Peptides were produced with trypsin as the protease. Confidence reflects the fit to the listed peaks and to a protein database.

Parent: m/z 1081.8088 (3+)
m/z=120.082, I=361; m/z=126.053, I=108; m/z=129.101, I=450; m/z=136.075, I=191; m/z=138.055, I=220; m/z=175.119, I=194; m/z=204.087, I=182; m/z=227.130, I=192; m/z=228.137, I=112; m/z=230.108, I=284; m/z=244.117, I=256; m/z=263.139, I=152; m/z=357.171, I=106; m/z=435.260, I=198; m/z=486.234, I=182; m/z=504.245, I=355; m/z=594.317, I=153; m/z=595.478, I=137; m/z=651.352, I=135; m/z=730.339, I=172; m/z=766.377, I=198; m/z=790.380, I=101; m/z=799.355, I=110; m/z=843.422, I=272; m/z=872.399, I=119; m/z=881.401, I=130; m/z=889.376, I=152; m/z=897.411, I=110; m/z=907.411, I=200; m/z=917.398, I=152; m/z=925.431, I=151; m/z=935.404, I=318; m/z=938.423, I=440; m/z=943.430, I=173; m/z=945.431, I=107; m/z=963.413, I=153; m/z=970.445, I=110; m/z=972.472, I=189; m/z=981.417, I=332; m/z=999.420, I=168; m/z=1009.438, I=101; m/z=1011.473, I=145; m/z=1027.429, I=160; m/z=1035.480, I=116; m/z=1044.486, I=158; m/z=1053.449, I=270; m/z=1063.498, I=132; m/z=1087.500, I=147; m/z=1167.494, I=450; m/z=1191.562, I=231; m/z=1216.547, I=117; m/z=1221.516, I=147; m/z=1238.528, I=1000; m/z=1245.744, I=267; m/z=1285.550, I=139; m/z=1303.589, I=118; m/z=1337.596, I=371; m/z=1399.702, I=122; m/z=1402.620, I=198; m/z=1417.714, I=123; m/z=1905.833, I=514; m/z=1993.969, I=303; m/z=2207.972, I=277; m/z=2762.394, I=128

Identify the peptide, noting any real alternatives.
[Acetyl]-ADKFPELEDESVQDNFVANDGDDTDFLR, 99%

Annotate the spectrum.
Imm-F = 120.08; y1 = 175.12; b4-NH3²⁺ = 244.12; b3 = 357.17; b4-H2O = 486.23; b4 = 504.25; y5 = 651.35; b6 = 730.34; y6 = 766.38; b7 = 843.42; y7 = 881.40; y8 = 938.42; b8 = 972.47; y9 = 1053.45; b9 = 1087.50; y10 = 1167.49; b10 = 1216.55; y11-NH3 = 1221.52; y11 = 1238.53; b11-H2O = 1285.55; b11 = 1303.59; y12 = 1337.60; b12 = 1402.62

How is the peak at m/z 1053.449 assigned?
The ion y9 accounts for m/z 1053.449: the last 9 residues (DGDDTDFLR), charge 1+.

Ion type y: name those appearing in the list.
y1, y5, y6, y7, y8, y9, y10, y11 and y12.

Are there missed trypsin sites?
The missed-cleavage count is 1, with no cut after K3.

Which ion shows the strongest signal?
m/z 1238.528 corresponds to y11, i.e. the last 11 residues (ANDGDDTDFLR), charge 1+.